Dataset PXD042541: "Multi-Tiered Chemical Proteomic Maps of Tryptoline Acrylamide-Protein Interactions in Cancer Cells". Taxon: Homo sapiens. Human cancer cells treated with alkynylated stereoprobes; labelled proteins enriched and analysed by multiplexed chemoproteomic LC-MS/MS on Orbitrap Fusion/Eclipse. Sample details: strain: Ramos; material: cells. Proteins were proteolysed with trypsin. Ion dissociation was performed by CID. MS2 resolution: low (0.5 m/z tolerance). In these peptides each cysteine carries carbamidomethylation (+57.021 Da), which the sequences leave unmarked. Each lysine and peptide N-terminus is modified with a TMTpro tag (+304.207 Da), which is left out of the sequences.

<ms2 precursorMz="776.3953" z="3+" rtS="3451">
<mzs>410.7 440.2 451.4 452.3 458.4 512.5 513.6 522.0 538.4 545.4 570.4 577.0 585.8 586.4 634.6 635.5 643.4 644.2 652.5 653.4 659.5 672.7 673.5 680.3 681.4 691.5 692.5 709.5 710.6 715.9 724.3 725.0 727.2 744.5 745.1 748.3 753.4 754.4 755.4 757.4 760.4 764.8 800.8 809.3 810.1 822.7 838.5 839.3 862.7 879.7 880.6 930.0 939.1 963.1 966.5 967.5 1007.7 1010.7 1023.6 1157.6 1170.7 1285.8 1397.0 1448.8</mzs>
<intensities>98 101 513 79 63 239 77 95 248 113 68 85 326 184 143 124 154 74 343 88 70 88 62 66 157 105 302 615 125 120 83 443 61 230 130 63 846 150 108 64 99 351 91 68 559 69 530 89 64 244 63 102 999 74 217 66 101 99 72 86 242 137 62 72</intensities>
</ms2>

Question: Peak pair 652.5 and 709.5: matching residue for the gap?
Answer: The residue matching the gap of 57.0 is glycine (G), residue mass 57.0.

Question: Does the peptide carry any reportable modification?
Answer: The answer is no.

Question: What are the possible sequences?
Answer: GASCSAQGFDYGLGNSK
Probability correct: 99%

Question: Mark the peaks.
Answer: y1+ (451.4), y1+ M+1 (452.3), b8++ (512.5), y7++ (522.0), y2+ (538.4), y8-H2O++ (570.4), b9-H2O++ (577.0), b9++ (585.8), b10-H2O++ or y3-H2O+ (634.6), b10++ (643.4), y3+ (652.5), y3+ M+1 (653.4), y10-H2O++ (672.7), b4+ (680.3), y10++ (681.4), y4-H2O+ (691.5), y4-NH3+ (692.5), y4+ (709.5), y4+ M+1 (710.6), b11-H2O++ (715.9), b11++ (725.0), b12-H2O++ (744.5), b12++ (753.4), b13++ (810.1), y5+ (822.7), b6+ or b14++ (838.5), y6-NH3+ (862.7), y6+ (879.7), y6+ M+1 (880.6), b16-H2O++ (930.0), b16++ (939.1), b7+ (966.5), b7+ M+1 (967.5), b8+ (1023.6), y8+ (1157.6), b9+ (1170.7), b10+ (1285.8), b11+ (1448.8)